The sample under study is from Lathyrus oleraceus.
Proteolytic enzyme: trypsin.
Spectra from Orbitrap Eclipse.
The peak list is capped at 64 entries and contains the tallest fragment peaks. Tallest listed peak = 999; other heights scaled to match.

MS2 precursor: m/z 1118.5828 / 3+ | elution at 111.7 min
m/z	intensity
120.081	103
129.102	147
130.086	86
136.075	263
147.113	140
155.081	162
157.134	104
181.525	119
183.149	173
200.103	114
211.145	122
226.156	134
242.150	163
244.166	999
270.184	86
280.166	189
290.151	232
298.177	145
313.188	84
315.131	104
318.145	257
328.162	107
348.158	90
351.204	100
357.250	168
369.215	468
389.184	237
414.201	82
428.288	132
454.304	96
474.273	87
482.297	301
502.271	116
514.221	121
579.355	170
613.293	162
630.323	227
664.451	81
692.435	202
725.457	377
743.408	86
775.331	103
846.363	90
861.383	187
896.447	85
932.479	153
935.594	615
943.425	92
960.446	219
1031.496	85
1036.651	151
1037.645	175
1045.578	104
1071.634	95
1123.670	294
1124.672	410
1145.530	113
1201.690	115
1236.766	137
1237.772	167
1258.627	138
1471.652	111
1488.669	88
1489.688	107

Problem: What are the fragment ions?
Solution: 244.17: y2; 935.59: y9; 369.22: internal PSIA; 1124.67: y11 13C; 725.46: y7; 482.30: internal PSIAL; 1123.67: y11; 136.08: Imm-Y; 318.15: internal PGY; 389.18: internal PGYA; 630.32: internal PGYALQ; 960.45: b9; 280.17: internal LPS-H2O; 861.38: b8; 183.15: internal PL-CO; 579.36: internal PLPSIA; 357.25: y3; 1237.77: y12 13C; 242.15: internal LQ; 613.29: b6; 155.08: internal PG; 1036.65: y10; 129.10: y1-H2O; 298.18: internal LPS; 147.11: y1; 1258.63: b12; 1236.77: y12; 226.16: y2-H2O; 428.29: y4; 211.15: internal PL; 514.22: b5; 502.27: internal PGYAL; 200.10: b2; 1145.53: b11; 1471.65: b14-NH3; 328.16: b3; 315.13: internal QGE; 943.43: b9-NH3; 348.16: internal VTM(+15.99); 1488.67: b14; 130.09: y1-NH3; 1031.50: b10; 896.45: b9-CH4SO; 313.19: internal ALQ; 414.20: internal QGEV

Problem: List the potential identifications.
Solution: AQQGEVTM(+15.99)VANLDDPGYALQLSTPLPSIALPK, firm, 99%

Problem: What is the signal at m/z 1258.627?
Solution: The peak at m/z 1258.627 belongs to b12, i.e. the first 12 residues (AQQGEVTMVANL), charge 1+.

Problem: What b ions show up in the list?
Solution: b2, b3, b5, b6, b8, b9, b10, b11, b12 and b14.